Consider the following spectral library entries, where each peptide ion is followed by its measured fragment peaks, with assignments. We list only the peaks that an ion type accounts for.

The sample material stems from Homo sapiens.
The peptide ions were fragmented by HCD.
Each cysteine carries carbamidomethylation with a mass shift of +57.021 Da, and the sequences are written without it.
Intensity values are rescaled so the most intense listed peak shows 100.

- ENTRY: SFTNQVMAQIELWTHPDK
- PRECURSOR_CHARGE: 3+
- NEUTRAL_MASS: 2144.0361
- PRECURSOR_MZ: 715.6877
M/Z        rel. int.  Annotation
101.071    10         Imm-Q
102.055    4          Imm-E
104.052    5          Imm-M
110.071    7          Imm-H
120.081    22         Imm-F
147.113    7          y1
207.113    100        a2
216.098    8          internal TN
235.107    30         b2
243.107    11         internal NQ
331.142    7          internal MAQ
336.156    5          b3
344.157    16         internal TNQ
359.193    25         y3
443.224    6          internal TNQV
496.252    12         y4
597.298    11         y5
624.831    5          y10-H2O++
669.351    5          y11++
734.869    11         y12++
783.379    25         y6
879.406    5          b8
896.459    25         y7
1025.503   33         y8
1138.589   25         y9
1266.636   11         y10
1337.679   19         y11
1468.717   21         y12
$$$$
Confidence: near certain, 99%

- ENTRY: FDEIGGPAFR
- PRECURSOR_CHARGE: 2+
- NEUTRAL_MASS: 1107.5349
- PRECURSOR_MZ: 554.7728
M/Z        rel. int.  Annotation
102.055    10         Imm-E
120.081    77         Imm-F
169.096    3          internal PA
175.118    18         y1
226.118    4          internal GPA
235.107    32         a2
245.075    14         internal DE
263.102    67         b2
283.138    6          internal GGPA
364.150    4          a3
374.136    6          b3-H2O
392.144    28         b3
490.274    9          y4
547.296    14         y5
587.293    5          y6-NH3
604.318    100        y6
717.402    28         y7
846.445    24         y8
961.474    11         y9
$$$$
Confidence: near certain, 99%

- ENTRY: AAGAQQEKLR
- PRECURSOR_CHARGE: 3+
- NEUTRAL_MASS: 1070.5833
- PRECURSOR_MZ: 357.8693
M/Z        rel. int.  Annotation
101.071    25         Imm-Q
115.087    66         a2
129.066    15         internal AG
143.082    29         b2
175.119    18         y1
200.103    9          b3
257.124    8          internal QQ
288.203    8          y2
392.227    19         y6-H2O++
392.718    20         y6-NH3++
401.232    13         y6++
416.298    15         y3
436.751    14         y7++
456.748    10         y8-NH3++
465.262    100        y8++
500.780    48         y9++
545.341    20         y4
656.373    5          y5-NH3
673.399    37         y5
784.431    7          y6-NH3
801.458    11         y6
$$$$
Confidence: near certain, 99%